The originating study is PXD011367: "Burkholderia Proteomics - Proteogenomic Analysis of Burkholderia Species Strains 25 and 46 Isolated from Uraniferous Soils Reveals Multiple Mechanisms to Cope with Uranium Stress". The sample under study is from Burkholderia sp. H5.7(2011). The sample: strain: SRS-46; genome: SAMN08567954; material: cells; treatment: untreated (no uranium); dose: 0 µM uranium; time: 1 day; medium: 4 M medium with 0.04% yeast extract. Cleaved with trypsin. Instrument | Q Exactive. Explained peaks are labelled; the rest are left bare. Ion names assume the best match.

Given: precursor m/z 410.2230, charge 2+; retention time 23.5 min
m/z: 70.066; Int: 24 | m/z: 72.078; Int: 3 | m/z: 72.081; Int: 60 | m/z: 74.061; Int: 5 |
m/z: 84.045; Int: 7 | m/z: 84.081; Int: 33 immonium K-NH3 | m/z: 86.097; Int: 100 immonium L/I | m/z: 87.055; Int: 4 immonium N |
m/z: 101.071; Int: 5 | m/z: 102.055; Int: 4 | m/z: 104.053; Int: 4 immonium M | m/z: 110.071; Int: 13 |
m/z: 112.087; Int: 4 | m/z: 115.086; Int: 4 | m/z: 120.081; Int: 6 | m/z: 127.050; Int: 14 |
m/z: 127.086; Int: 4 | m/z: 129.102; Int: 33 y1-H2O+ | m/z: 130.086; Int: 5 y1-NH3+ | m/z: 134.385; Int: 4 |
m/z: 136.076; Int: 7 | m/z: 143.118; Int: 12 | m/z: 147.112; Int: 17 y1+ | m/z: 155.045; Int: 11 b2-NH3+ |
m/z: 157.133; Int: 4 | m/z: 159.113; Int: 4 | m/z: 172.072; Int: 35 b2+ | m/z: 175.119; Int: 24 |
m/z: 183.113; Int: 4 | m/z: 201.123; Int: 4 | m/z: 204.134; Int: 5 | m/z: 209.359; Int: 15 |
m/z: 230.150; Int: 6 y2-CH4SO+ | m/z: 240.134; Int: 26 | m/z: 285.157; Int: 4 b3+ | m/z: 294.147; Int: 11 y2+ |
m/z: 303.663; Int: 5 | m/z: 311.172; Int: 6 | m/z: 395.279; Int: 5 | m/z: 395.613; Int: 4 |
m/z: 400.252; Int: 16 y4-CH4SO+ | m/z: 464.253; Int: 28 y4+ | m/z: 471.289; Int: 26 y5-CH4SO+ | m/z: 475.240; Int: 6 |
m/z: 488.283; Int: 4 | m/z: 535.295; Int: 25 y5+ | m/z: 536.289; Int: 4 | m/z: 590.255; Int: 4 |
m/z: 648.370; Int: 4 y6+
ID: GNLAGLM[Oxidation]K (confidence 50%); alternatively GNIAGLM[Oxidation]K (confidence 50%)
I/L variants: identical fragment masses.
Measured neutral mass: 818.431 Da